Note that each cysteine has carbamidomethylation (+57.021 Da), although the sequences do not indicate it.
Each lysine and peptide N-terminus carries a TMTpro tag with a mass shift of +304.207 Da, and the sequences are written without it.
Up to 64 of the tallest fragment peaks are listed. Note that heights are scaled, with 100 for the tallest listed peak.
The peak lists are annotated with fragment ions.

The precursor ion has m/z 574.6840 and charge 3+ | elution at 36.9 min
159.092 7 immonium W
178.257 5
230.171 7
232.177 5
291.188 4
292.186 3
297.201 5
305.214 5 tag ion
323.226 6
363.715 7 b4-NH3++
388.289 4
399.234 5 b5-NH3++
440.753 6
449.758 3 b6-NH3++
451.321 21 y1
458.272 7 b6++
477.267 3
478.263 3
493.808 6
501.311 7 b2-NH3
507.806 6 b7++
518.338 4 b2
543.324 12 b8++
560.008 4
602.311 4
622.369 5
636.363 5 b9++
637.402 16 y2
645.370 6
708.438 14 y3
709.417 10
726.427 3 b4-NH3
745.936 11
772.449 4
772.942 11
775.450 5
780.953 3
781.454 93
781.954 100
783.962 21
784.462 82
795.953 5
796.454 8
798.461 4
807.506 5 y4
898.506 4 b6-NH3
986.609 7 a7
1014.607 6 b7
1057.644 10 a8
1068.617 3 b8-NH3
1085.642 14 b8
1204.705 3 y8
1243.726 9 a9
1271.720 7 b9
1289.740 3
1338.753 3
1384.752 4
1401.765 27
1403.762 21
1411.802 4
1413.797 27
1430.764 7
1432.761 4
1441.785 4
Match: GRPQATVAWK
Confidence: 99%
Explained intensity: 26% | Bonds covered: 5 of 9 | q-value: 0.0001 | Taxon: Mus musculus | Observed mass: 1721.030 Da | Order not shown by the fragments: G1-R2, P3-T6

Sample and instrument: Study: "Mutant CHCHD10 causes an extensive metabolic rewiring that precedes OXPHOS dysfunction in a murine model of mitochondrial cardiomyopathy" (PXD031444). The sample material stems from Mus musculus. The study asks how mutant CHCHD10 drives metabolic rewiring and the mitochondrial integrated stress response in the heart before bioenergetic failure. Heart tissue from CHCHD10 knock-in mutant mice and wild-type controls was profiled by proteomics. Recorded for this sample: material: heart. Proteins were subjected to digestion with trypsin. Precursors were fragmented using HCD; instrument: Orbitrap Fusion Lumos.